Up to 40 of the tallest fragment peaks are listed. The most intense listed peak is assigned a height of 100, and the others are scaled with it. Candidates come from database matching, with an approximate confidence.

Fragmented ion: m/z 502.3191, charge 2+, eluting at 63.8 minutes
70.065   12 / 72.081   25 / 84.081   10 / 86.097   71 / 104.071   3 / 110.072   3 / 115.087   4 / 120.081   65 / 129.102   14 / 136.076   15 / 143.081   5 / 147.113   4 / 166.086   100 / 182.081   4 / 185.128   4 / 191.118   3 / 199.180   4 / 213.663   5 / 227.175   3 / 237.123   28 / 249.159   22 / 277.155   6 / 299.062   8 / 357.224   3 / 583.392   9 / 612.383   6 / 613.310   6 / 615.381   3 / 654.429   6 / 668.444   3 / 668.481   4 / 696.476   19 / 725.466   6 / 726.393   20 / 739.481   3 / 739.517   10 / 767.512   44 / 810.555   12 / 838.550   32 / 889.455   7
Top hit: VTRIILAAF (0.99)
Modified residues: none
Molecular formula: C48H82N12O11
Calculated mass: 1002.6226 Da
Precursor error: +1.0 ppm
Share of listed intensity explained: 72%
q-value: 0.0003
Protein match: V-type proton ATPase subunit H (ATP6V1H, Q9UI12)
Position in protein: 281-289
Observed mass: 1002.624 Da
Residues whose order the peaks leave open: V1-R3
Explained peaks: 72.081: immonium V, 86.097: immonium L/I, 115.087: int. AA-CO, 120.081: immonium F, 143.081: int. AA, 166.086: y1, 185.128: int. LA, 199.180: int. II-CO, 227.175: int. II, 237.123: y2, 357.224: b3, 583.392: b5, 668.481: a6, 696.476: b6, 739.517: a7, 767.512: b7, 810.555: a8, 838.550: b8

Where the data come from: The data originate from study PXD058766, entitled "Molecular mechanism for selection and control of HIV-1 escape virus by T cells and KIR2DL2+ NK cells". Species in the dataset: Homo sapiens and Human immunodeficiency virus 1. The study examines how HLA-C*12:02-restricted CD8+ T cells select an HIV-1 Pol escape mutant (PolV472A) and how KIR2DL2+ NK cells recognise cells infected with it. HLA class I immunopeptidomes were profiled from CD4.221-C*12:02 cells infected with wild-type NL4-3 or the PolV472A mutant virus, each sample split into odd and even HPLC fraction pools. Experimental condition: strain: CD4.221-C*12:02; material: B lymphoblastoid cells; treatment: HIV-1 NL4-3 PolV472A infection; genotype: virus Pol V472A mutant; time: 3 days post infection; extract: HLA class I peptides (W6/32 immunoprecipitation); fraction: even fraction pool. Proteolytic digestion was not part of the sample preparation. Analysis was carried out on Q Exactive HF.